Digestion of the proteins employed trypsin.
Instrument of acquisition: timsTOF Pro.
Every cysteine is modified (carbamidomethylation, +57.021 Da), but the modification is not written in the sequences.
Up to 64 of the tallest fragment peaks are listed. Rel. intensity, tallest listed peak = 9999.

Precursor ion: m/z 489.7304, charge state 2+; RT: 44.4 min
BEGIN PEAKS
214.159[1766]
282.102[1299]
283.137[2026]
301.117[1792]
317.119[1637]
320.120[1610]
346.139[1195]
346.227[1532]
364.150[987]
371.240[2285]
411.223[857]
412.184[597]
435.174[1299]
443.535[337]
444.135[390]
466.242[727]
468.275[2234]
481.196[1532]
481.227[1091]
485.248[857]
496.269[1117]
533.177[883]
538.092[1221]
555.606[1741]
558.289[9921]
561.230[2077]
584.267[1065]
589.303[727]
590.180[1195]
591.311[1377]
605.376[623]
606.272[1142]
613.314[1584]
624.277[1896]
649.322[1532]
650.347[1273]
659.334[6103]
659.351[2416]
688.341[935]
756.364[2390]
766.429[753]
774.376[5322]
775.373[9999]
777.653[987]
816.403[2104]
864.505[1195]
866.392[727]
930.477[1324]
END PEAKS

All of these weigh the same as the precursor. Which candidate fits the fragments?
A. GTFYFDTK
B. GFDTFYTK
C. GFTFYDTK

B, which is GFDTFYTK. Matches among the b and y ions: 0 for A, 5 for B and 1 for C.

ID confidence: 99%
Labelled peaks: 558.289 y4, 659.334 y5, 774.376 y6, 756.364 y6-H2O, 320.120 b3, 346.139 int(FDT-H2O), 481.227 prec-NH3²⁺, 364.150 int(FDT), 411.223 y3, 412.184 int(TFY)